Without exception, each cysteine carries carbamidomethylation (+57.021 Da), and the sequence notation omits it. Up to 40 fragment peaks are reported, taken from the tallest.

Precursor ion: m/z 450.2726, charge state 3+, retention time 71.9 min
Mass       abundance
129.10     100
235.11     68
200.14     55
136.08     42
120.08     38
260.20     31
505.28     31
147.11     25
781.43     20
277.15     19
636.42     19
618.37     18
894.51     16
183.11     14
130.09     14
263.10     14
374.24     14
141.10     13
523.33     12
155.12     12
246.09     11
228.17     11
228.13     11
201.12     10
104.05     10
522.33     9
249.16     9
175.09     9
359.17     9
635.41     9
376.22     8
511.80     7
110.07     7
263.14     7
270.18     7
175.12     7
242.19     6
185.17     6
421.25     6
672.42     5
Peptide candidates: {"NIVKIYLMNLK": "firm, 99%"}
Molecular formula: C63H109N15O15S; Calculated mass: 1347.7948 Da; Precursor error: +0.8 ppm; Share of listed intensity explained: 55%; Bonds covered: 9 of 10; Protein: Chemotaxis protein CheY (MXAN_6033, Q1CZK5); Location: 19-29; Observed mass: 1347.796 Da; Stretches of unproven order: N1-I2
Assigned peaks: 147.11 y_1, 260.20 y_2, 374.24 y_3, 505.28 y_4, 618.37 y_5, 781.43 y_6, 894.51 y_7, 511.80 y_8(2+), 228.13 b_2, 129.10 y_1-H2O, 130.09 y_1-NH3, 242.19 y_2-H2O, 200.14 a_2, 359.17 internal-LMN, 104.05 imm(M), 136.08 imm(Y)

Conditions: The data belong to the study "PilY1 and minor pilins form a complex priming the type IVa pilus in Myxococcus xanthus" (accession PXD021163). The origin of the sample is Myxococcus xanthus DK 1622. Sample details: strain: DK1622 derivative. Peptides were produced with trypsin as the protease. The spectra were recorded on Q Exactive.